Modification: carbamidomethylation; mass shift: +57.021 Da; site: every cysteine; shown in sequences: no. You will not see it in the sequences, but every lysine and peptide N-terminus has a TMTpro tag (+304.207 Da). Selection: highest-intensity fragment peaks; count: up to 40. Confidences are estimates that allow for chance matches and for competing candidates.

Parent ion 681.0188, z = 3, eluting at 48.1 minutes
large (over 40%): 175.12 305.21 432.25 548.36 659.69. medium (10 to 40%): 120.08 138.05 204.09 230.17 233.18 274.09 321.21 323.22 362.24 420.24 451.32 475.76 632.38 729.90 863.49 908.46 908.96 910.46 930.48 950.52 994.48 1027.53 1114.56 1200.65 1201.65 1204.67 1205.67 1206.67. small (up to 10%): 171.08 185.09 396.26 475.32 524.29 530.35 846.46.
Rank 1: RISSDSPPSVQFM[+15.9949]NR (90%)
Modifications: oxidation on M13
Chemical formula: C80[13C]7H142N24[15N]2O28S
Calculated mass: 2040.0383 Da
Mass error: -1.8 ppm
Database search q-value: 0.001
Protein match: C-X-C motif chemokine 16 (CXCL16, Q9H2A7)
Location: 43-57
Organism: Homo sapiens
Fragment matches: 305.21 = tag ion; 432.25 = b5(2+); 659.69 = p-64(3+); 175.12 = y1; 1114.56 = y10-64; 930.48 = y8-64; 120.08 = imm(F); 1027.53 = y9-64; 863.49 = b5; 729.90 = b11(2+); 475.76 = b6(2+); 994.48 = y8; 950.52 = b6; 524.29 = b7(2+); 846.46 = b5-17

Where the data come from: The origin of the sample is Homo sapiens. Cleaved with trypsin. Instrument: Orbitrap Exploris 480 (fragmentation by HCD).